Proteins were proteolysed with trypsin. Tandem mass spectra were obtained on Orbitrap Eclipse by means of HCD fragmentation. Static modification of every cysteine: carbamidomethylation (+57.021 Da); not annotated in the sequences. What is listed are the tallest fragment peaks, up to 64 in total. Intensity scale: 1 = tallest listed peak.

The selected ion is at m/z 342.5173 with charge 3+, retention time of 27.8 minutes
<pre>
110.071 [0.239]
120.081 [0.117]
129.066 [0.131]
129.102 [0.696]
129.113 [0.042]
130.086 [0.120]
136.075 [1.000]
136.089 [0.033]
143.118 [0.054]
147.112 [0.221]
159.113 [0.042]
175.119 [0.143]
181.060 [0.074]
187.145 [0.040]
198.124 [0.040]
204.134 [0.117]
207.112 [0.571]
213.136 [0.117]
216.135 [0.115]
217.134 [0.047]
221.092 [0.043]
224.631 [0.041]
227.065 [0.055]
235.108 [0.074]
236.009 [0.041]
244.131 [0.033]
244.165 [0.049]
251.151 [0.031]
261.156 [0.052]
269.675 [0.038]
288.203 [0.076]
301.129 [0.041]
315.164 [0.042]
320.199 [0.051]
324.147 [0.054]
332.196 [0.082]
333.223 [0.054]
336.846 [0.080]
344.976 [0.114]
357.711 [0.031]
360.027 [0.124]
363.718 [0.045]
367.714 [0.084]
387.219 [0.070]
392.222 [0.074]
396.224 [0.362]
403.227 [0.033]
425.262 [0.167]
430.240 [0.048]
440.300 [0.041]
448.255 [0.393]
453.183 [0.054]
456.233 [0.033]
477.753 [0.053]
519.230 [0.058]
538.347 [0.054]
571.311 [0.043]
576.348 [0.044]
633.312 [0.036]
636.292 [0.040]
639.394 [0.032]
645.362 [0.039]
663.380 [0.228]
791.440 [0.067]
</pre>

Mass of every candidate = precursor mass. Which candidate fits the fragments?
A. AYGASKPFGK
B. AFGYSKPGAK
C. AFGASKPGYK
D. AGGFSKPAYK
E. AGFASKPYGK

Candidate A, AYGASKPFGK. A count of matched b and y ions gives 12 for A, 2 for B, 2 for C, 3 for D and 4 for E.

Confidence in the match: 0.99
Marked peaks: 120.081 [imm(F)]; 129.066 [internal-GA]; 129.102 [y1-H2O+]; 130.086 [y1-NH3+]; 136.075 [imm(Y)]; 147.112 [y1+]; 198.124 [internal-SK-H2O]; 204.134 [y2+]; 207.112 [a2+]; 216.135 [internal-SK]; 221.092 [internal-YG]; 224.631 [y4++]; 235.108 [b2+]; 332.196 [y6++]; 336.846 [p-NH3+++]; 367.714 [y7++]; 387.219 [y8-H2O++]; 396.224 [y8++]; 448.255 [y4+]; 477.753 [y9++]; 576.348 [y5+]; 645.362 [y6-H2O+]; 663.380 [y6+]; 791.440 [y8+]